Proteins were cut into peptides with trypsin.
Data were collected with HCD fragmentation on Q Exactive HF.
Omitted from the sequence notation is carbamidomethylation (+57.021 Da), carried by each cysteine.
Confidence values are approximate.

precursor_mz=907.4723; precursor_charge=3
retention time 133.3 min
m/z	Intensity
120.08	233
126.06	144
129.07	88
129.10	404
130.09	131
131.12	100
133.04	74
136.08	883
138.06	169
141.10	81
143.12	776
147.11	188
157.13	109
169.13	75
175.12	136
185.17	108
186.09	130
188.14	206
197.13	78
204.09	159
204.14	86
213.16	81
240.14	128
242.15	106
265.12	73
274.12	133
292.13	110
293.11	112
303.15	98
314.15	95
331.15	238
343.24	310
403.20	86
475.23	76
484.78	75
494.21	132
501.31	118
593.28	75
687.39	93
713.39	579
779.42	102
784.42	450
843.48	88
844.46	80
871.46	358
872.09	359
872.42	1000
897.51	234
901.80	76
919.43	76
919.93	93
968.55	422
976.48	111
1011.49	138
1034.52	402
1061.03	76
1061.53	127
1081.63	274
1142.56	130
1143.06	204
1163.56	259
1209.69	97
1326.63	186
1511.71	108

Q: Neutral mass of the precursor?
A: 2719.395 Da, found by subtracting 1.00728 from the m/z and multiplying the difference by 3.

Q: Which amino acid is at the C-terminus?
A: Residue: lysine (K).

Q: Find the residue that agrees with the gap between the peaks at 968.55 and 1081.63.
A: Measured gap 113.08 versus residue mass 113.08: a match to leucine or isoleucine (L/I).

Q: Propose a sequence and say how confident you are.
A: KVDNIDVLAIQGQYEYSAPDGTPVK (high)

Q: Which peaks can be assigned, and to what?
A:
136.08 → Imm-Y
713.39 → y7
784.42 → b7
968.55 → b9
129.10 → y1-H2O
1034.52 → y10
871.46 → y9
343.24 → y3
1081.63 → b10
1163.56 → y11
897.51 → b8
147.11 → y1
1326.63 → y12
130.09 → y1-NH3
186.09 → internal QG
501.31 → y5
293.11 → internal YE
292.13 → internal QY
1511.71 → y14
185.17 → internal VL-CO
242.15 → y5-H2O^2
779.42 → b14^2
1209.69 → b11
314.15 → internal QGQ
213.16 → internal VL
197.13 → internal PV
901.80 → prec-NH3^3
484.78 → b9^2
169.13 → internal PV-CO
265.12 → internal YE-CO

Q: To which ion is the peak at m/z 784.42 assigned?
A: m/z 784.42 is identified as b7, representing the first 7 residues (KVDNIDV), charge 1+.